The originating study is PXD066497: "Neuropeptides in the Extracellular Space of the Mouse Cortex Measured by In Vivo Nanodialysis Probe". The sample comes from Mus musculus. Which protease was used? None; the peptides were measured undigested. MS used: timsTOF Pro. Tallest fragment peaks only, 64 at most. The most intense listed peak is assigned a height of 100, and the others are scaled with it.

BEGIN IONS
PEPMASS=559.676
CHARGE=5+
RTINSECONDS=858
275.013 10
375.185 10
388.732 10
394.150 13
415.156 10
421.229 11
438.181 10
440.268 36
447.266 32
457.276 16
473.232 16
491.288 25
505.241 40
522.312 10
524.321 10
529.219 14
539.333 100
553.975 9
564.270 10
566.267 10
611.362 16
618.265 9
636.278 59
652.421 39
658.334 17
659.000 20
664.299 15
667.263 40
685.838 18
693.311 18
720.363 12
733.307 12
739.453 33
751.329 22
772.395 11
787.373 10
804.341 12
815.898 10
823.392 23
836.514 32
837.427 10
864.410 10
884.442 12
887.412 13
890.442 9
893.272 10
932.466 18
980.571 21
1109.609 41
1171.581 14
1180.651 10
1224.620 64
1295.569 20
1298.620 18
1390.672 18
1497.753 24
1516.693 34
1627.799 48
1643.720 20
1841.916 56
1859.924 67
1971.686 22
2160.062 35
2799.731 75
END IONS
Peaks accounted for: y3 at 440.268 | y4 at 539.333 | y5 at 652.421 | y6 at 739.453 | y7 at 836.514 | y8²⁺ at 447.266 | y9 at 980.571 | y10 at 1109.609 | y11 at 1224.620 | y16 at 1859.924 | y17³⁺ at 658.334 | y18³⁺ at 720.363 | b4 at 505.241 | b5 at 636.278 | y4-NH3 at 522.312 | y12-NH3²⁺ at 685.838 | y14-NH3 at 1627.799 | y16-H2O at 1841.916 | b5-H2O at 618.265 | b6-H2O at 804.341 | b11-NH3 at 1390.672 | internal-ISKQ at 457.276 | internal-SKQE at 473.232
What it could be:
* TFQQMWISKQEYDESGPSIVHRK (secure, 99%)
Mods: none | Measured neutral mass: 2793.344 Da